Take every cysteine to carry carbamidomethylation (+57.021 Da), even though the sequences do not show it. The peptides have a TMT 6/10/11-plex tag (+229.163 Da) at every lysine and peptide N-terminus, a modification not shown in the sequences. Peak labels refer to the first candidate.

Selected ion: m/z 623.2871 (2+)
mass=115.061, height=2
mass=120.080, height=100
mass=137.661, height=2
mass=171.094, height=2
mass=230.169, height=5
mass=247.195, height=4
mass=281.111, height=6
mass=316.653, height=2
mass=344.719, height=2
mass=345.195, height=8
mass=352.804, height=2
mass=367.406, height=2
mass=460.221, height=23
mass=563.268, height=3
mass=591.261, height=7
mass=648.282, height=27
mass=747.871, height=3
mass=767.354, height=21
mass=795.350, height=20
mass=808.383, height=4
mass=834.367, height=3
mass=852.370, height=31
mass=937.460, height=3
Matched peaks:
y2	281.111
b1	345.195
b2	460.221
b3	591.261
b4	648.282
b5	795.350
b6	852.370
b6-H2O	834.367
a3	563.268
a5	767.354
imm. F	120.080
tag ion	230.169
First choice: DDMGFGLFD
How sure: confident
Other possibilities: none close
Chemical formula: C53[13C]4H81N10[15N]O18S
Mass error: +0.8 ppm
Share of listed intensity explained: 90%
Backbone bonds with an ion: 7 of 8
Measured neutral mass: 1244.560 Da
Peptide ends: one end was not made by the enzyme
Stretches of unproven order: F8-D9

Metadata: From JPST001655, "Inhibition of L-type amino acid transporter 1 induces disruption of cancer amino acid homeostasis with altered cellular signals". Sample from Homo sapiens. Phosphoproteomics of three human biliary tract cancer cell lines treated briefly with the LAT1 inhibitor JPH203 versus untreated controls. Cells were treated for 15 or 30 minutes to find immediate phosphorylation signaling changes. Conditions of this sample: material: biliary tract cancer cells; strain: KKU-100; time: 30 min; extract: Fe(III)-IMAC phosphopeptide enrichment. Proteins were cut into peptides with trypsin. Instrument = Q Exactive.